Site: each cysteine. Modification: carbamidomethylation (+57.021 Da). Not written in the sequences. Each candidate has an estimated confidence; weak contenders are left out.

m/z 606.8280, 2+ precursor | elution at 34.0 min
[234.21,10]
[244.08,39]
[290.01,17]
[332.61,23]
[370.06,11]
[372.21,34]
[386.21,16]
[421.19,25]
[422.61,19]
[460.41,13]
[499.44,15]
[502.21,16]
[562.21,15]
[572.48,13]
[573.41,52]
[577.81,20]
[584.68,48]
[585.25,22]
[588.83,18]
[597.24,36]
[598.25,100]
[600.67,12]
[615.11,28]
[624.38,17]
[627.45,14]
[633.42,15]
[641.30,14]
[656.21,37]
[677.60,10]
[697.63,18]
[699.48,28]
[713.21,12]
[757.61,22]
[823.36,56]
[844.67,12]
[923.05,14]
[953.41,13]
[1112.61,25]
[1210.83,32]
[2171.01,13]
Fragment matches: y2 +PK 244.08; y3 +K 372.21; y5 +TV 572.48; y7 +GQ 757.61; y8 +S 844.67; y8++ 422.61; y10++ +GT 502.21; b7 641.30; b7-NH3 624.38; b9-H2O 823.36; prec-H2O++ 598.25
Likeliest peptide: [-17.0265]-QVGTSGQTVKPK, probability 0.99
Mods: cyclisation to pyroglutamate on the N-terminus; Intensity explained: 36%; Cleavages seen: 6 of 11; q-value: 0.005; Protein: Electron transfer flavoprotein (dnm_006980, A0A975BGC6); Species: Desulfonema magnum; Residues whose order the peaks leave open: Q1-V2, G3-T4, G6-Q7, T8-V9, P11-K12

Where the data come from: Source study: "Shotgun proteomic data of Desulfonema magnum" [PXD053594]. Taxonomy: Desulfonema magnum str. Montpellier. Sample details: material: cells; medium: benzoate; extract: whole-cell lysate, in-solution tryptic digest (shotgun). Enzyme used for proteolysis: trypsin. Measurements were performed with Bruker Daltonics amaZon series as the instrument. MS2 resolution: low (0.5 m/z tolerance).